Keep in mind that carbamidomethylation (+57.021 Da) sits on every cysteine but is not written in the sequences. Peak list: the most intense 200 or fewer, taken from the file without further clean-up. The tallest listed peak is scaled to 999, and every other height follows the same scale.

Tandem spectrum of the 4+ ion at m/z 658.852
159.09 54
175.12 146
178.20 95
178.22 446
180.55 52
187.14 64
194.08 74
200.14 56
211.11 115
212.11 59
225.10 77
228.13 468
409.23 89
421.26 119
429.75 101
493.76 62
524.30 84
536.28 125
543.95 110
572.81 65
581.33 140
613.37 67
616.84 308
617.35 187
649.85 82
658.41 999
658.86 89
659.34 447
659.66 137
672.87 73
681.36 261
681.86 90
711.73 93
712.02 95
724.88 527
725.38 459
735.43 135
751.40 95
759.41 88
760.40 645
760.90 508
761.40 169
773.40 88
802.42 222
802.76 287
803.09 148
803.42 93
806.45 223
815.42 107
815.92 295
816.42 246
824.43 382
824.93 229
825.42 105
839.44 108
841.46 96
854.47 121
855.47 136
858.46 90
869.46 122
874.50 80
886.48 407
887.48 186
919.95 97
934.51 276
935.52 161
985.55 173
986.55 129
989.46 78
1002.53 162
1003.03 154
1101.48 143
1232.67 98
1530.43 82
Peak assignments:
ion	m/z
y14(2+)	760.40
y13(2+)	724.88
y14(2+) M+1	760.90
b2	228.13
y13(2+) M+1	725.38
b8	886.48
y15(2+)	824.43
y11(2+)	616.84
y15-NH3(2+)	815.92
y22(3+) M+1	802.76
y8	934.51
y12(2+)	681.36
y15-NH3(2+) M+1	816.42
y15(2+) M+1	824.93
y7	806.45
y22(3+)	802.42
y11(2+) M+1	617.35
b8 M+1	887.48
b9	985.55
y14(2+) M+2	761.40
y19(2+)	1002.53
y8 M+1	935.52
y19(2+) M+1	1003.03
y22(3+) M+2	803.09
y1	175.12
y10(2+)	581.33
b9 M+1	986.55
y4	536.28
b8-NH3	869.46
y3	421.26
b2-NH3	211.11
y15-H2O(2+)	815.42
y11	1232.67
y14-H2O(2+)	751.40
y22(3+) M+3	803.42
y12(2+) M+1	681.86
prec(4+)	658.86
b7	773.40
y9(2+)	524.30
y10-NH3(2+)	572.81
a2	200.14
imm. W	159.09
Putative peptide: VQSWKGSLVQASEANLQAAKDFVR
Assignment confidence: 99%
Modified residues: none
Theoretical neutral mass: 2631.3769 Da
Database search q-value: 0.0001

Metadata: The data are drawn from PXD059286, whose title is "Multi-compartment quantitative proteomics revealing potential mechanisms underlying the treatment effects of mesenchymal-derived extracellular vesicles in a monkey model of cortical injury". The sample originates from Macaca mulatta. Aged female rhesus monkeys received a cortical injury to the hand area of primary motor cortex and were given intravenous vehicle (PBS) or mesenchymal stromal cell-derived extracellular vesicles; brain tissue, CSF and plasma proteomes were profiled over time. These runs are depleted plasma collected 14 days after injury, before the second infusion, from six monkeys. Experimental condition: material: depleted plasma; health: cortical injury of primary motor cortex; time: 14 days after injury (before second infusion). The peptides result from digestion with trypsin. Peptides were fragmented with HCD and the spectra were recorded on Orbitrap Fusion Lumos.